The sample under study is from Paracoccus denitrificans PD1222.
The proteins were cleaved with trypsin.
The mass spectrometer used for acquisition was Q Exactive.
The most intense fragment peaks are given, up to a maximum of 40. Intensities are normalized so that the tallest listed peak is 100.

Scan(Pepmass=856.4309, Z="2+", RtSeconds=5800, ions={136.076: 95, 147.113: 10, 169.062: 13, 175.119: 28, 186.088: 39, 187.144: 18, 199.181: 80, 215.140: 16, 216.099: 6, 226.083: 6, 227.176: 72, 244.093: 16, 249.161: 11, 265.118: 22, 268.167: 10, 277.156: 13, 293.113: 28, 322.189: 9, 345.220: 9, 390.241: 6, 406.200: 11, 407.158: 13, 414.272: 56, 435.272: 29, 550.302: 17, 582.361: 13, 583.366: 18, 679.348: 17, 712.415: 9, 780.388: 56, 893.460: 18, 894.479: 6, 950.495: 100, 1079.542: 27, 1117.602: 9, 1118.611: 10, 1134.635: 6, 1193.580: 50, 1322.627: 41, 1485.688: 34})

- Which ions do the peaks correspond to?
  y1	175.12
y2	322.19
y3	435.27
y4	550.30
y5	679.35
y6	780.39
y8	950.50
y9	1079.54
y10	1193.58
y11	1322.63
y12	1485.69
b2	227.18
b3	390.24
a2	199.18
int LT-CO	187.14
int LT	215.14
int EN-CO	216.10
int EN-H2O	226.08
int EN	244.09
int LY-CO	249.16
int YE-CO	265.12
int LY	277.16
int YE	293.11
int LYE	406.20
int YEN	407.16
Y immonium	136.08

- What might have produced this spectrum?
  LLYENEGLTEDLFR
How sure: 99%

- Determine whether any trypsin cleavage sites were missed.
  Count: 0.

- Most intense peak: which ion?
  mz=950.495; ion=y8; description=the last 8 residues (GLTEDLFR), charge 1+